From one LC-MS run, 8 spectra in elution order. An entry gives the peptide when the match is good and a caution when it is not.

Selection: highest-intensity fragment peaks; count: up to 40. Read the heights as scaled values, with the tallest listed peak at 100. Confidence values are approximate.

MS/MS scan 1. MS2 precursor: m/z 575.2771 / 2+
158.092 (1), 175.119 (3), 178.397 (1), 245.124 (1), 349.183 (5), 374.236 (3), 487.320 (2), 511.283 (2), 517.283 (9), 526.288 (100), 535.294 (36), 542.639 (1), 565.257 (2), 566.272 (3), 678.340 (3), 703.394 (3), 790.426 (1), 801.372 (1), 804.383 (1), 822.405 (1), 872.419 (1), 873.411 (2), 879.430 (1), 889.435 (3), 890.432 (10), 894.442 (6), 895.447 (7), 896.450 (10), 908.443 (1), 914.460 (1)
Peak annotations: 175.12 [y1 +R] | 349.18 [y3 +SS] | 565.26 [y5 +SE] | 678.34 [y6 +I] | 801.37 [b4] | 158.09 [y1-NH3] | 245.12 [y2-NH3] | 487.32 [b2-H3PO4] | 703.39 [b4-H3PO4] | 790.43 [b5-H3PO4] | 526.29 [precursor-H3PO4++] | 566.27 [precursor-H2O++]
Interpretation: (+304.21)-S(+79.97)ISESSR (prob. 0.99)
Precursor error: -0.2 ppm; Explained intensity: 57%; Neutral mass: 1148.540 Da

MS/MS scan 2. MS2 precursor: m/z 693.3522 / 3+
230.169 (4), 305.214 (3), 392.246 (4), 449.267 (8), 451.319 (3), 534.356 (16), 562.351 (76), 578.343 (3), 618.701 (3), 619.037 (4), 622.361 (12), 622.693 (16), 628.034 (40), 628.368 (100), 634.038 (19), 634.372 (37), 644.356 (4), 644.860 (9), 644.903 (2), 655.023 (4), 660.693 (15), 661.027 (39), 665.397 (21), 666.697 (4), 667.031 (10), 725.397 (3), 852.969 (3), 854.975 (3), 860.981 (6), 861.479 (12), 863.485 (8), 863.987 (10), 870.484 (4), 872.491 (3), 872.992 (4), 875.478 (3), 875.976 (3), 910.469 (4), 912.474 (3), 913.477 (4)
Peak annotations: 451.32 [y1 +K(+304.21)] | 578.34 [y7++] | 660.69 [precursor-H3PO4+++] | 305.21 [tag ion]
Interpretation: (+304.21)-RQS(+79.97)S(+79.97)SRFNLSK(+304.21) (prob. 0.20) / (+304.21)-RQSSS(+79.97)RFNLS(+79.97)K(+304.21) (prob. 0.10) / (+304.21)-RQSS(+79.97)S(+79.97)RFNLSK(+304.21) (prob. 0.10) / (+304.21)-RQSS(+79.97)SRFNLS(+79.97)K(+304.21) (prob. 0.05)
Same sequence; the site is what is uncertain.
Neutral mass: 2077.035 Da

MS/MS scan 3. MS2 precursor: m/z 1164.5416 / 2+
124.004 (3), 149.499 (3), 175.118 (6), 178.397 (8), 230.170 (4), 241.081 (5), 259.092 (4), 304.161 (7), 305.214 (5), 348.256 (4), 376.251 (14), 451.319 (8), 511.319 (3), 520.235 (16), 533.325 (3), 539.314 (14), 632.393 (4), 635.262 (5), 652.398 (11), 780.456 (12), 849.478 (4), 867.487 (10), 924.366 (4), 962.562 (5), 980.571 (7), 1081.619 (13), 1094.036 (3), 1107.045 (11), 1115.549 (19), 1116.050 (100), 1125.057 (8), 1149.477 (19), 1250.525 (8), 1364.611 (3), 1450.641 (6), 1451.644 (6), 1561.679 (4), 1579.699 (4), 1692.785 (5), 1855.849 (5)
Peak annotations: 175.12 [y1 +R] | 304.16 [y2 +E] | 520.24 [y4 +SE] | 635.26 [y5 +D] | 376.25 [b1 +(+304.21)-A] | 539.31 [b2 +Y] | 652.40 [b3 +L] | 780.46 [b4 +Q] | 867.49 [b5 +S] | 980.57 [b6 +I] | 1081.62 [b7 +T] | 924.37 [y8-H3PO4] | 1149.48 [y10-H3PO4] | 1250.53 [y11-H3PO4] | 1450.64 [y13-H3PO4] | 849.48 [b5-H2O] | 962.56 [b6-H2O] | 348.26 [a1] | 511.32 [a2] | 1115.55 [precursor-H3PO4++] | 241.08 [internal EE-H2O] | 259.09 [internal EE] | 305.21 [tag ion] | 1451.64 [y13-H3PO4 13C]
Interpretation: (+304.21)-AYLQSITPQGYS(+79.97)DSEER (prob. 0.99)
Precursor error: +1.9 ppm; Explained intensity: 54%; Neutral mass: 2327.069 Da

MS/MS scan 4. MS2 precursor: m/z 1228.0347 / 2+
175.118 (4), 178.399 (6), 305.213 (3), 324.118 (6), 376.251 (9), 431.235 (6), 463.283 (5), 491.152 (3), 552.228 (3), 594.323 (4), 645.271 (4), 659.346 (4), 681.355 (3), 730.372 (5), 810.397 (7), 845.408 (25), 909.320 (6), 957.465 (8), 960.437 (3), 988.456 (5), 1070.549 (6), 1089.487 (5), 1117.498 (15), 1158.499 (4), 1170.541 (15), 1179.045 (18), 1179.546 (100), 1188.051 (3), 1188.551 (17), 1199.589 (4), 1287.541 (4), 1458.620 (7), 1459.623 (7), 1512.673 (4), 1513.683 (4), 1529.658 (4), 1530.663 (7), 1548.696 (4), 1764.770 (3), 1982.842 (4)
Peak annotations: 175.12 [y1 +R] | 431.24 [y3 +QQ] | 659.35 [y5 +VE] | 845.41 [y7 +GE] | 960.44 [y8 +D] | 1089.49 [y9 +E] | 376.25 [b1 +(+304.21)-A] | 463.28 [b2 +S] | 594.32 [b3 +M] | 681.36 [b4 +S] | 810.40 [b5 +E] | 957.47 [b6 +F] | 1070.55 [b7 +L] | 1199.59 [b8 +E] | 1158.50 [y10-H3PO4] | 1287.54 [y11-H3PO4] | 1512.67 [b11-H3PO4] | 1179.05 [precursor-H3PO4++] | 305.21 [tag ion] | 1513.68 [b11-H3PO4 13C]
Interpretation: (+304.21)-ASMSEFLES(+79.97)EDGEVEQQR (prob. 0.99)
Precursor error: -1.4 ppm; Explained intensity: 37%; Neutral mass: 2454.055 Da

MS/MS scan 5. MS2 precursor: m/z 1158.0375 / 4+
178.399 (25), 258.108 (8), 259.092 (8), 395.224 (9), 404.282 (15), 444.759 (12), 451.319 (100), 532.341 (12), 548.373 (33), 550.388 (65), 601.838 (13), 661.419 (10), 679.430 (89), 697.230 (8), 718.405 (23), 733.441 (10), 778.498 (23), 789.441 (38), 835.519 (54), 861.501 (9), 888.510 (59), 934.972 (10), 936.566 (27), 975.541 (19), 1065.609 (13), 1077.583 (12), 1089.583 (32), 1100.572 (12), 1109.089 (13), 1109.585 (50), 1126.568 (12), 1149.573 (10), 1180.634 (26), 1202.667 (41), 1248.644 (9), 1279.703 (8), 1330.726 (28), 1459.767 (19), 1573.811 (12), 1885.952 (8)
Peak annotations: 451.32 [y1 +K(+304.21)] | 550.39 [y2 +V] | 679.43 [y3 +E] | 778.50 [y4 +V] | 835.52 [y5 +G] | 936.57 [y6 +T] | 1065.61 [y7 +E] | 1180.63 [y8 +D] | 1279.70 [y9 +V] | 404.28 [b1 +(+304.21)-V] | 532.34 [b2 +Q] | 718.41 [b4 +GE] | 789.44 [b5 +A] | 888.51 [b6 +V] | 975.54 [b7 +S] | 1089.58 [b8 +N] | 1202.67 [b9 +I] | 1330.73 [b10 +Q] | 1459.77 [b11 +E] | 1573.81 [b12 +N] | 661.42 [y3-H2O] | 1885.95 [b15-H3PO4] | 258.11 [internal QE] | 259.09 [internal EE]
Interpretation: (+304.21)-VQGEAVSNIQENTQT(+79.97)PTVQEES(+79.97)EEEEVDETGVEVK(+304.21) (prob. 0.45) / (+304.21)-VQGEAVSNIQENTQT(+79.97)PT(+79.97)VQEESEEEEVDETGVEVK(+304.21) (prob. 0.25) / (+304.21)-VQGEAVSNIQENT(+79.97)QTPTVQEES(+79.97)EEEEVDETGVEVK(+304.21) (prob. 0.10) / (+304.21)-VQGEAVSNIQENTQTPT(+79.97)VQEES(+79.97)EEEEVDETGVEVK(+304.21) (prob. 0.05)
Same sequence; the site is what is uncertain.
Neutral mass: 4628.121 Da

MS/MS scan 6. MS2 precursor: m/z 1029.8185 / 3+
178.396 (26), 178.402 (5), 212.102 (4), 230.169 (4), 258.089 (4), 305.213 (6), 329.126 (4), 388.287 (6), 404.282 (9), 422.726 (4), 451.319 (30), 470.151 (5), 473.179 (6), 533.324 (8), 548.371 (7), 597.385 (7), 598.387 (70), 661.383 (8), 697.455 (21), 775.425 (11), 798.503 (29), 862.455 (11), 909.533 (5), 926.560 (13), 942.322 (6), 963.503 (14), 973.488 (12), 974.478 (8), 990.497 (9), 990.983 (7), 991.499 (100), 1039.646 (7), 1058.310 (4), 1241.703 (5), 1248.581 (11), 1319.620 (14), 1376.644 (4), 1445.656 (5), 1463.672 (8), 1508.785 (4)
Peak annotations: 451.32 [y1 +K(+304.21)] | 598.39 [y2 +F] | 697.46 [y3 +V] | 798.50 [y4 +T] | 926.56 [y5 +Q] | 1039.65 [y6 +L] | 1241.70 [y8 +SD] | 404.28 [b1 +(+304.21)-V] | 533.32 [b2 +E] | 661.38 [b3 +Q] | 775.43 [b4 +N] | 862.46 [b5 +S] | 991.50 [b6 +E] | 1248.58 [b8 +PC(+57.02)] | 1319.62 [b9 +A] | 1376.64 [b10 +G] | 1463.67 [b11 +S] | 909.53 [y5-NH3] | 973.49 [b6-H2O] | 974.48 [b6-NH3] | 1445.66 [b11-H2O] | 963.50 [a6] | 258.09 [internal PC(+57.02)] | 329.13 [internal PC(+57.02)A] | 473.18 [internal PC(+57.02)AGS] | 305.21 [tag ion]
Interpretation: (+304.21)-VEQNSEPC(+57.02)AGSSS(+79.97)ESDLQTVFK(+304.21) (prob. 0.50) / (+304.21)-VEQNSEPC(+57.02)AGSS(+79.97)SESDLQTVFK(+304.21) (prob. 0.30) / (+304.21)-VEQNSEPC(+57.02)AGS(+79.97)SSESDLQTVFK(+304.21) (prob. 0.15)
Same sequence; the site is what is uncertain.
Neutral mass: 3086.434 Da

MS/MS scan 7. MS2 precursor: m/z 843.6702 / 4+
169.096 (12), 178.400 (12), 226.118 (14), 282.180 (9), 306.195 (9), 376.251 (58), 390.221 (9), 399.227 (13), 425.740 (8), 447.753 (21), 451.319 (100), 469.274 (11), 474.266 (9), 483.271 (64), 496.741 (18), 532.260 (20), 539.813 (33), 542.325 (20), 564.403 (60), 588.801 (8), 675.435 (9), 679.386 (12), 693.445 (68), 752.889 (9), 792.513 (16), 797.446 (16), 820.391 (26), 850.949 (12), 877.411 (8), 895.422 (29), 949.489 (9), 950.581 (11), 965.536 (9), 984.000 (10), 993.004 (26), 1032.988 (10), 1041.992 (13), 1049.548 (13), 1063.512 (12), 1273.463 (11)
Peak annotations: 451.32 [y1 +K(+304.21)] | 564.40 [y2 +L] | 693.45 [y3 +E] | 792.51 [y4 +V] | 950.58 [y6 +GT] | 752.89 [y11++] | 850.95 [y13++ +PV] | 1041.99 [y17++] | 376.25 [b1 +(+304.21)-A] | 895.42 [b6] | 1063.51 [b8 +PA] | 675.44 [y3-H2O] | 949.49 [y16-H3PO4++] | 993.00 [y17-H3PO4++] | 1032.99 [y17-H2O++] | 1049.55 [y18-H3PO4++] | 542.33 [b3-H3PO4] | 820.39 [b5-H2O] | 797.45 [b6-H3PO4] | 877.41 [b6-H2O] | 965.54 [b8-H3PO4] | 169.10 [internal PA] | 226.12 [internal GPA] | 282.18 [internal PAL]
Interpretation: (+304.21)-APS(+79.97)PTGPALISGAS(+79.97)PVHC(+57.02)AADGTVELK(+304.21) (prob. 0.95)
Precursor error: -0.4 ppm; Explained intensity: 68%; Neutral mass: 3370.652 Da

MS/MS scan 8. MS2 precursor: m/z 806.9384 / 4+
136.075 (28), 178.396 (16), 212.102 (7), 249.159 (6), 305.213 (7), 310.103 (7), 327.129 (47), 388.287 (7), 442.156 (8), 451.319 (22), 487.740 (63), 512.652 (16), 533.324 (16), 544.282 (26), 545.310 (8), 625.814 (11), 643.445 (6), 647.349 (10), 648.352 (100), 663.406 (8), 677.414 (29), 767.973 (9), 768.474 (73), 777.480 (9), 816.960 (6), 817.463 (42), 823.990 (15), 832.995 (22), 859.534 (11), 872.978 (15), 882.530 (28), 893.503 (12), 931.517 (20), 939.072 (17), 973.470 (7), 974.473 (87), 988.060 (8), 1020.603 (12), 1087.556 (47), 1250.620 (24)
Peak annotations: 451.32 [y1 +K(+304.21)] | 677.41 [y3 +PE] | 817.46 [y8++] | 545.31 [y8+++] | 931.52 [y10++ +VE] | 988.06 [y11++ +I] | 533.32 [b2 +(+304.21)-EV] | 648.35 [b3 +D] | 974.47 [b6 +PND] | 1087.56 [b7 +L] | 1250.62 [b8 +Y] | 893.50 [y5-H3PO4] | 973.47 [y5-H2O] | 663.41 [y6-H3PO4++] | 768.47 [y8-H3PO4++] | 833.00 [y9-H3PO4++] | 872.98 [y9-H2O++] | 882.53 [y10-H3PO4++] | 939.07 [y11-H3PO4++] | 1020.60 [y12-H3PO4++] | 212.10 [internal PN] | 327.13 [internal DPN] | 442.16 [internal DPND] | 643.45 [internal PLK(+304.21)] | 136.08 [Y immonium] | 305.21 [tag ion]
Interpretation: (+304.21)-EVDPNDLYIVEPLK(+304.21)FS(+79.97)PEK(+304.21) (prob. 0.99)
Precursor error: +0.2 ppm; Explained intensity: 77%; Neutral mass: 3223.724 Da

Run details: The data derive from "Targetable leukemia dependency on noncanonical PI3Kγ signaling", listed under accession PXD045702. Origin (species): Homo sapiens. Urea lysis, reduction/alkylation, LysC/trypsin digestion, TMTpro-18plex labelling, Fe-NTA phosphopeptide enrichment (mini-phos), StageTip desalting; nanoLC on Accucore C18 column, Orbitrap Fusion Lumos with FAIMSpro, high-resolution MS2. The sample: extract: phosphopeptide enrichment (Fe-NTA). Cleaved with trypsin. Spectra from Orbitrap Fusion Lumos, fragmentation method HCD.